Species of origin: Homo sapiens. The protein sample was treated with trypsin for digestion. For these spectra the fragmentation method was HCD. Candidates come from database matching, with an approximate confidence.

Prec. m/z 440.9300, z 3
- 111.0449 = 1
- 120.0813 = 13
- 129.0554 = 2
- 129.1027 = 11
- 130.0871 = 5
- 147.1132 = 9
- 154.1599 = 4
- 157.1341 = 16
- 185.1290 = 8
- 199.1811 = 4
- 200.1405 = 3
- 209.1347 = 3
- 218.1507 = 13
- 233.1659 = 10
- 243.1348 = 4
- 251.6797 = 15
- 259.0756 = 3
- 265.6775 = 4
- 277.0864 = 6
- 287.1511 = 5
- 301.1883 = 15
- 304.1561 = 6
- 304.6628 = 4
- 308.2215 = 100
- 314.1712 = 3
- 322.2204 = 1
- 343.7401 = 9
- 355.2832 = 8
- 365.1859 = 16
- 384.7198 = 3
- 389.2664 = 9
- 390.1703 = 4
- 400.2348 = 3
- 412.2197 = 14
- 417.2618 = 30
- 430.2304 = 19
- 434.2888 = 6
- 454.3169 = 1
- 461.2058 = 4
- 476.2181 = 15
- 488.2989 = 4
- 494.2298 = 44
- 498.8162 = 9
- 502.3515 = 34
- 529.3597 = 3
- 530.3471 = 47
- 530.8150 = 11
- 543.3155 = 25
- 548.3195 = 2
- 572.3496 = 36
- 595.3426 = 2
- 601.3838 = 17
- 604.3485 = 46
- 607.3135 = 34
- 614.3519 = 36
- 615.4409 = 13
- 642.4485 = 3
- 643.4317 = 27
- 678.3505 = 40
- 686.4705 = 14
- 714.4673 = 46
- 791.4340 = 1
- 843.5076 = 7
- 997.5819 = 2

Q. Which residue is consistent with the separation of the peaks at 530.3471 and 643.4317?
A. Measured gap 113.0846 versus residue mass 113.0841: a match to leucine or isoleucine (L/I).

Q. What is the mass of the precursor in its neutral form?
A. 1319.768 Da; that is (m/z − 1.00728) times 3.

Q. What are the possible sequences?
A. LFRLIALEM(ox)AK
Assignment confidence: almost certain, 99%

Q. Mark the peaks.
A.
- 147.1132: y1
- 218.1507: y2
- 365.1859: y3
- 494.2298: y4
- 607.3135: y5
- 678.3505: y6
- 791.4340: y7
- 530.8150: y9++
- 604.3485: y10++
- 417.2618: b3
- 209.1347: b3++
- 530.3471: b4
- 265.6775: b4++
- 643.4317: b5
- 322.2204: b5++
- 714.4673: b6
- 129.1027: y1-H2O
- 130.0871: y1-NH3
- 200.1405: y2-H2O
- 301.1883: y3-CH4SO
- 430.2304: y4-CH4SO
- 476.2181: y4-H2O
- 614.3519: y6-CH4SO
- 498.8162: y9-CH4SO++
- 572.3496: y10-CH4SO++
- 595.3426: y10-H2O++
- 400.2348: b3-NH3
- 543.3155: b9-H2O++
- 233.1659: a2
- 389.2664: a3
- 502.3515: a4
- 686.4705: a6
- 157.1341: int IA-CO
- 185.1290: int IA
- 243.1348: int LE
- 259.0756: int EM(ox)-H2O
- 277.0864: int EM(ox)
- 314.1712: int ALE
- 390.1703: int LEM(ox)
- 454.3169: int RLIA
- 461.2058: int ALEM(ox)
- 120.0813: immonium F

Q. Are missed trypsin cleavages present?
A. After R3; 1 in total.